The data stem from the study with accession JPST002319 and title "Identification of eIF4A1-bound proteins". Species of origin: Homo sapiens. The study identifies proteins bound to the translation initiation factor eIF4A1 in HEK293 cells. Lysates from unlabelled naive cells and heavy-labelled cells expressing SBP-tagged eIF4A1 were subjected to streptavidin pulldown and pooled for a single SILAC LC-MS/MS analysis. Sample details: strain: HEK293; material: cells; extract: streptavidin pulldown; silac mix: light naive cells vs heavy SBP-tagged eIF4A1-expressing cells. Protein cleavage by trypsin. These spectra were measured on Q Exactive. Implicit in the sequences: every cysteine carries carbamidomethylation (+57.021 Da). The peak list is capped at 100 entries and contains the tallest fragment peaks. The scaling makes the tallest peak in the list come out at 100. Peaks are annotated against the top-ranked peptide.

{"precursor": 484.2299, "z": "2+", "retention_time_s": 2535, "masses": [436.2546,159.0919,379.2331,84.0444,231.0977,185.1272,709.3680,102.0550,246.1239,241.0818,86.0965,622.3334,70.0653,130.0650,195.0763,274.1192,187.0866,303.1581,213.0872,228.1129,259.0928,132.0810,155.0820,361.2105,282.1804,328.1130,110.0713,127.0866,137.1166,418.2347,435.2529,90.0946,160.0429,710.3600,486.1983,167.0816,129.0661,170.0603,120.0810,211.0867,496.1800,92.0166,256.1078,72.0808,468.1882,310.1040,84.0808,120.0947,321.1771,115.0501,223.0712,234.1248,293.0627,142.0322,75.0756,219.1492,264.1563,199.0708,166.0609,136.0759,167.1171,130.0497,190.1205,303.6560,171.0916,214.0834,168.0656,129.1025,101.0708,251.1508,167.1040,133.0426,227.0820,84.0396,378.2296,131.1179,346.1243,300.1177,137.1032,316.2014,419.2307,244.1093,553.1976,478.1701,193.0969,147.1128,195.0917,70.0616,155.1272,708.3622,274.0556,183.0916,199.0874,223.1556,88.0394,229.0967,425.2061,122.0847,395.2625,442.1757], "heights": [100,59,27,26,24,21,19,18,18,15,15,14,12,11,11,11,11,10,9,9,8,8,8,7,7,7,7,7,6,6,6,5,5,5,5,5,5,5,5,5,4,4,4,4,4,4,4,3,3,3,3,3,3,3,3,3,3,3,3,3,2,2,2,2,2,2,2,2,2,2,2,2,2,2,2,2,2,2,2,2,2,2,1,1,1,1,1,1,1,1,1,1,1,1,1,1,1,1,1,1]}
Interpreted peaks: y1 +R[+10.0083] at 185.1272 | y2 +P at 282.1804 | y3 +P at 379.2331 | y4 +G at 436.2546 | y5 +W at 622.3334 | y6 +S at 709.3680 | b2 +EE at 259.0928 | b3 +S at 346.1243 | y1-H2O at 167.1171 | y4-NH3 at 419.2307 | y5-NH3(2+) at 303.1581 | b2-H2O at 241.0818 | b3-H2O at 328.1130 | a1 at 102.0550 | a2 at 231.0977 | int. GP-CO at 127.0866 | int. GP at 155.0820 | int. WG at 244.1093 | int. SW-CO at 246.1239 | int. SW-H2O at 256.1078 | int. SW at 274.1192 | imm(P) at 70.0653 | imm(E-H2O) at 84.0444 | imm(W) at 159.0919
Proposed sequence: EESWGPPR[+10.0083]
ID confidence: 99%
PTMs: a heavy SILAC label on R8 | Calculated monoisotopic mass: 966.4435 Da | Precursor error: +1.8 ppm | Explained intensity: 61% | Source protein: Eukaryotic translation initiation factor 3 subunit A (EIF3A, Q14152) | Protein's organism: Homo sapiens | Neutral mass: 966.445 Da